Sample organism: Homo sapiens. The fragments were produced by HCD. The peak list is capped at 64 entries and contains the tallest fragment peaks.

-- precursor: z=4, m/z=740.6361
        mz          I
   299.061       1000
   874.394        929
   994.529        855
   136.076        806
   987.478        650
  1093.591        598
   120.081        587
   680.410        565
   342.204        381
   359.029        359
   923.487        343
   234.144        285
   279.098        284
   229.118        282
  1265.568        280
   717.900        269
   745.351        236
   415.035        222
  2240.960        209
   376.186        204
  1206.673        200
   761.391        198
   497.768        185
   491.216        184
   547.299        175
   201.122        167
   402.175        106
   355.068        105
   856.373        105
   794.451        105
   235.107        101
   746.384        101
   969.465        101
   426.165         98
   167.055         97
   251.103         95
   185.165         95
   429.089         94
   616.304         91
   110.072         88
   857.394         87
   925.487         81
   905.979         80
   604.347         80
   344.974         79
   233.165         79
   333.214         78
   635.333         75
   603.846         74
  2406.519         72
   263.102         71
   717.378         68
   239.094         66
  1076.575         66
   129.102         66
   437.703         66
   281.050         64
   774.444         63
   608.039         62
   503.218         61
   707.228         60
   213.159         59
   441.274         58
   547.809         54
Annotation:
110.072  imm H
120.081  imm F
129.102  y1-H2O
136.076  imm Y
185.165  int(LV-CO)
201.122  int(LD-CO)
213.159  int(LV)
229.118  int(LD)
234.144  y2
235.107  int(DF-CO)
251.103  int(YD-CO)
263.102  int(DF)
279.098  int(YD)
333.214  y3
342.204  int(LDL)
376.186  int(DFL)
402.175  b3
426.165  int(YDF)
437.703  b7^2
491.216  int(DFLD)
497.768  y9^2
503.218  b4
547.299  y10^2
603.846  y11^2
604.347  y11^2+i
616.304  b5
680.410  y6
717.900  y13^2
745.351  b6
774.444  y14^2
794.451  y7
856.373  b7-H2O
874.394  b7
923.487  y8
969.465  b8-H2O
987.478  b8
994.529  y9
1076.575  y10-NH3
1093.591  y10
1206.673  y11
1265.568  b10
Candidate sequences: {"TYHTLEEIYDFLDLLVAENPHLVSK": "highly likely, 90%"}
Chemical formula: C137H207N31O42
Calculated monoisotopic mass: 2958.5015 Da
Explained intensity: 75%
Source protein: Carboxypeptidase A1 (CPA1, P15085)
Residues: 121-145
Observed mass: 2958.515 Da
Order not shown by the fragments: T1-H3, Y9-D10, D13-L14, P20-L22, S24-K25